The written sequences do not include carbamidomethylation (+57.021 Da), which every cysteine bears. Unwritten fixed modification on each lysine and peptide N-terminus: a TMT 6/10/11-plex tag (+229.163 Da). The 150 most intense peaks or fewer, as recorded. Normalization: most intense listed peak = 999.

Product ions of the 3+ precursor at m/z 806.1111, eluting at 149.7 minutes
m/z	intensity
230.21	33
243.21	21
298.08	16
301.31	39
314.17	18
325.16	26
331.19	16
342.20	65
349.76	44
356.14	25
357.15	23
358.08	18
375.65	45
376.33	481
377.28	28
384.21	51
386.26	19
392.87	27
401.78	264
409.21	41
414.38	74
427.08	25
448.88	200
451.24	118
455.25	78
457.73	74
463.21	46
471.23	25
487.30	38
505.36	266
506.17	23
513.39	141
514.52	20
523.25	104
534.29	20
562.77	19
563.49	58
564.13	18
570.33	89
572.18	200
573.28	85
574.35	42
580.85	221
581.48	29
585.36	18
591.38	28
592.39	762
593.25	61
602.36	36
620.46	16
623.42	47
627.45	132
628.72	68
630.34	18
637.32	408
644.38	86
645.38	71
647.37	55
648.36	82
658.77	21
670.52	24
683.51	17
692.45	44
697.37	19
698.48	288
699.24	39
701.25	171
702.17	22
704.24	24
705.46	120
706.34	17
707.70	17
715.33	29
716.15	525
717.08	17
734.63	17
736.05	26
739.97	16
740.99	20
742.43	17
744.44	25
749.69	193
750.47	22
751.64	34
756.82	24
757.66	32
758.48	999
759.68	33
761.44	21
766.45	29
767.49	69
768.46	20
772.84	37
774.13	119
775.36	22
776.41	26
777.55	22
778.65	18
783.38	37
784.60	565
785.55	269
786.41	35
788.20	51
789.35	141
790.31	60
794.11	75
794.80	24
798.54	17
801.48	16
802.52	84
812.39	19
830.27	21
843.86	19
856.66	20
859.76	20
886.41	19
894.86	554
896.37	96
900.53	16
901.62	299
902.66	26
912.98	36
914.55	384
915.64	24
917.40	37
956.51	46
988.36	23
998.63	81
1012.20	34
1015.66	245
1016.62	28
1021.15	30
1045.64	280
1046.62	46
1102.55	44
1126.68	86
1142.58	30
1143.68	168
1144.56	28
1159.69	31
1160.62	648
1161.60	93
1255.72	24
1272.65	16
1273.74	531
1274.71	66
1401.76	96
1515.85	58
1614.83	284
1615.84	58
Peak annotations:
376.33  y1+ +K
505.36  y2+ +E
592.39  y3+ +S
705.46  y4+ +L
802.52  y5+ +P
401.78  y5++
901.62  y6+ +V
451.24  y6++
1015.66  y7+ +N
1143.68  y8+ +Q
301.31  b1+ +A
414.38  b2+ +I
513.39  b3+ +V
627.45  b4+ +N
698.48  b5+ +A
914.55  b7+ +SE
1045.64  b8+ +M
1160.62  b9+ +D
580.85  b9++
1273.74  b10+ +I
637.32  b10++
1401.76  b11+ +Q
701.25  b11++
1515.85  b12+ +N
758.48  b12++
1614.83  b13+ +V
956.51  b16++ +PLS
1021.15  b17++ +E
487.30  y2-H2O+
998.63  y7-NH3+
1126.68  y8-NH3+
767.49  b6-H2O+
1142.58  b9-H2O+
1255.72  b10-H2O+
749.69  b12-H2O++
377.28  y1+ isotope
506.17  y2+ isotope
514.52  b3+ isotope
593.25  y3+ isotope
706.34  y4+ isotope
768.46  b6-H2O+ isotope
902.66  y6+ isotope
915.64  b7+ isotope
1016.62  y7+ isotope
1046.62  b8+ isotope
1144.56  y8+ isotope
1161.60  b9+ isotope
1274.71  b10+ isotope
1615.84  b13+ isotope
Peptide candidates:
#1 AIVNASEMDIQNVPLSEK (very high)
Modifications: only the fixed ones | Precursor error: +1.2 ppm | Explained intensity: 60% | Cleavages seen: 16 of 17 | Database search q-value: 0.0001 | Protein: Protein Mis18-beta (OIP5, O43482) | Protein positions: 178-195 | Measured neutral mass: 2415.311 Da

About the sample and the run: Derived from Homo sapiens. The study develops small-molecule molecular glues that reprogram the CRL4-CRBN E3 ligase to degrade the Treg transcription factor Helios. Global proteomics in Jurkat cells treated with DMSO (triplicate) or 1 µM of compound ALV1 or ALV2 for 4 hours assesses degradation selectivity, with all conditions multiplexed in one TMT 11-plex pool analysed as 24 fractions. The sample: run type: fraction series; strain: Jurkat; material: cells; health: T-cell acute lymphoblastic leukemia cell line; time: 4 hours; tmt channels: vehicle (DMSO) x3, ALV1 1 µM, ALV2 1 µM; fraction: 8. The sample was digested using trypsin. Spectra were acquired by CID fragmentation; the instrument was Orbitrap Fusion Lumos. Low-resolution MS/MS; allow 0.5 m/z on fragment masses.